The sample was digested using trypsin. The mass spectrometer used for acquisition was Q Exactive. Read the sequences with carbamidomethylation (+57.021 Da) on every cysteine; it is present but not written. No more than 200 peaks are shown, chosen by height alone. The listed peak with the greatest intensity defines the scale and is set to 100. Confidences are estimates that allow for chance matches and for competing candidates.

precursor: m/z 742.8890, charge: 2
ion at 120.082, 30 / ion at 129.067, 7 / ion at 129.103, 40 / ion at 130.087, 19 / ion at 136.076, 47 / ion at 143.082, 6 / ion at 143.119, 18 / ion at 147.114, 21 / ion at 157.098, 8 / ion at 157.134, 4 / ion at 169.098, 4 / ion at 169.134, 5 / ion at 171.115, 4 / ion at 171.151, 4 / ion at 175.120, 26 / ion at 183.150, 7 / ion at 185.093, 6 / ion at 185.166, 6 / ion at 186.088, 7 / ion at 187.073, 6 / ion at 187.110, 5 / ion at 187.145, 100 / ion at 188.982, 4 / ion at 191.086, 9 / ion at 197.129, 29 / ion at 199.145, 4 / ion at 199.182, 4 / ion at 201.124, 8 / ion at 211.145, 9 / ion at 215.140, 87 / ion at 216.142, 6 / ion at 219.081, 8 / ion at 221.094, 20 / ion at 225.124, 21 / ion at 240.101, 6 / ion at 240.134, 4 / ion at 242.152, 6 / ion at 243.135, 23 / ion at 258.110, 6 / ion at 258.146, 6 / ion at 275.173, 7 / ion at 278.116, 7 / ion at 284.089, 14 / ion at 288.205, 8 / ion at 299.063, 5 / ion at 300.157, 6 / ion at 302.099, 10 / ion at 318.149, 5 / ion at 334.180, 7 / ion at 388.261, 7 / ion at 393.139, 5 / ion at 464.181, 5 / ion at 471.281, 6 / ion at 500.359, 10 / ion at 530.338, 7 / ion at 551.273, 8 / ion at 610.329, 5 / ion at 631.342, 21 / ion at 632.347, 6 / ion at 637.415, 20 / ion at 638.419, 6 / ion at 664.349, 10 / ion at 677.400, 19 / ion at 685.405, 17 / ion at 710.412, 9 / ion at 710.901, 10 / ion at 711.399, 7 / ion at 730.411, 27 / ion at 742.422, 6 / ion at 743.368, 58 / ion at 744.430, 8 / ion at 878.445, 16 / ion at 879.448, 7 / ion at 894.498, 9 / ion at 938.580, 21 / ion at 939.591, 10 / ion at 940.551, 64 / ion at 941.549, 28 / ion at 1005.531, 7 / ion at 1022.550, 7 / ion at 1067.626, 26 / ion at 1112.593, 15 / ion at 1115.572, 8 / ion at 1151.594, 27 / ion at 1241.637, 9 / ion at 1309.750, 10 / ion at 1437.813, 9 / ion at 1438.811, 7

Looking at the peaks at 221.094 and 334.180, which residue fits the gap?
Here the gap is 113.086, a match for leucine or isoleucine (L/I) with its residue mass of 113.084.

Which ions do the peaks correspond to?
147.114 [y1 +K] | 275.173 [y2 +Q] | 388.261 [y3 +L] | 894.498 [y7] | 1022.550 [y8 +Q] | 1151.594 [y9 +E] | 221.094 [b2 +YG] | 334.180 [b3 +I] | 129.103 [y1-H2O] | 130.087 [y1-NH3] | 258.146 [y2-NH3] | 1005.531 [y8-NH3] | 136.076 [imm. Y]

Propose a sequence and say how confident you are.
YGIEQEYTLLQK [99%]